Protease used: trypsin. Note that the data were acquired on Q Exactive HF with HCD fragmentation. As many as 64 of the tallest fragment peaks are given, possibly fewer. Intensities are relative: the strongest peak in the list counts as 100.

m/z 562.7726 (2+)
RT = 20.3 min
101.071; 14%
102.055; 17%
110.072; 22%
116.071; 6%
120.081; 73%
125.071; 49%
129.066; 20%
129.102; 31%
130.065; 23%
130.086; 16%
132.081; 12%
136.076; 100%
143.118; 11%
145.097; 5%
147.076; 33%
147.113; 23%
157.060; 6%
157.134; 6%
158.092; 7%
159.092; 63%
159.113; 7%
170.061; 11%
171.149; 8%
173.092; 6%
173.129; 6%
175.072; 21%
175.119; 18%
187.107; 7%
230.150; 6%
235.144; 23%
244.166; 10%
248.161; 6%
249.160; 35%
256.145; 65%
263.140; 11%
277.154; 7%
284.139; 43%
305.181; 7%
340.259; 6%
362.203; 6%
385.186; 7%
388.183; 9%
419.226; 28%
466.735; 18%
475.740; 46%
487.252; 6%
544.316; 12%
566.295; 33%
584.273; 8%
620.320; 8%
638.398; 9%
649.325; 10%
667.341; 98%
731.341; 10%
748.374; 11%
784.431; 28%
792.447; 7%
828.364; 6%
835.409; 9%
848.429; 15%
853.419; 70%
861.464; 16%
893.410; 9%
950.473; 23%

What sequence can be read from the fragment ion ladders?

The precursor is at m/z 562.7726, its charge is 2+, and its neutral mass is 1123.531 Da.

With water plus a proton (19.018) as the starting point, the y ladder from the C-terminus reads:
y1 147.113: +128.095 = K
y2 248.161: +101.048 = T
y3 305.181: +57.020 = G
y4 362.203: +57.022 = G
y5 419.226: +57.023 = G
y6 566.295: +147.069 = F
y7 667.341: +101.046 = T
y8 853.419: +186.078 = W
y9 950.473: +97.054 = P
Whole peptide (MH+) minus the last y ion: 174.06 = a mass that would fit S + S

From these steps alone: [174.06 Da]PWTFGGGTK.

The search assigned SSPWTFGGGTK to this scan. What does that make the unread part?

- SS: calculated 174.064, observed 174.06
The peptide's calculated mass is 1123.530 Da.

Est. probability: 99%
Peak annotations:
- 120.081: immonium F
- 129.102: y1-H2O
- 130.086: y1-NH3
- 147.076: a2
- 147.113: y1
- 157.060: b2-H2O
- 159.092: immonium W
- 175.072: b2
- 230.150: y2-H2O
- 248.161: y2
- 256.145: int(PW-CO)
- 284.139: int(PW)
- 305.181: y3
- 362.203: y4
- 385.186: int(PWT)
- 419.226: y5
- 466.735: y9-H2O++
- 475.740: y9++
- 566.295: y6
- 649.325: y7-H2O
- 667.341: y7
- 835.409: y8-H2O
- 853.419: y8
- 950.473: y9